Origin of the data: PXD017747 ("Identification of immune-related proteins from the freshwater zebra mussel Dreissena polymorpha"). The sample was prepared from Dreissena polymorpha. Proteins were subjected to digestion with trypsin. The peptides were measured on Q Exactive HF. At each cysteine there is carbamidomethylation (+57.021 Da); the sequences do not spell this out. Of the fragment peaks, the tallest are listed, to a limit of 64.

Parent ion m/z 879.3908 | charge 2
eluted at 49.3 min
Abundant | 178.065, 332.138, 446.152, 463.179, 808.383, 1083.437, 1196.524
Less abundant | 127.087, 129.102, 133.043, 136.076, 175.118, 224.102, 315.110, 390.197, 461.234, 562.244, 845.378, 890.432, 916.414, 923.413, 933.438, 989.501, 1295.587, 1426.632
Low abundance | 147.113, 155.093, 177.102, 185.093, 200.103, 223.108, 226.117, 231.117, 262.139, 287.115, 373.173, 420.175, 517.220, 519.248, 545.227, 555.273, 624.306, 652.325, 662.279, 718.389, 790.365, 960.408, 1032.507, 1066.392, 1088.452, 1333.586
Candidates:
1) CK[Carbamyl]MVICDPSYAQDK (prob. 90%)
Elemental formula: C72H116N20O25S3; Theoretical neutral mass: 1756.7583 Da; Share of listed intensity explained: 66%; Backbone bonds with an ion: 10 of 13; Protein's organism: Dreissena polymorpha
Assignments: 129.102 y1-H2O | 133.043 a1 | 136.076 Imm-Y | 147.113 y1 | 185.093 internal PS | 200.103 internal AQ | 231.117 internal MV | 262.139 y2 | 315.110 b2-NH3 | 332.138 b2 | 373.173 y3-NH3 | 390.197 y3 | 446.152 b3-NH3 | 461.234 y4 | 463.179 b3 | 562.244 b4 | 662.279 internal PSYAQD | 790.365 y7-H2O | 808.383 y7 | 923.413 y8 | 1083.437 y9 | 1196.524 y10 | 1295.587 y11 | 1426.632 y12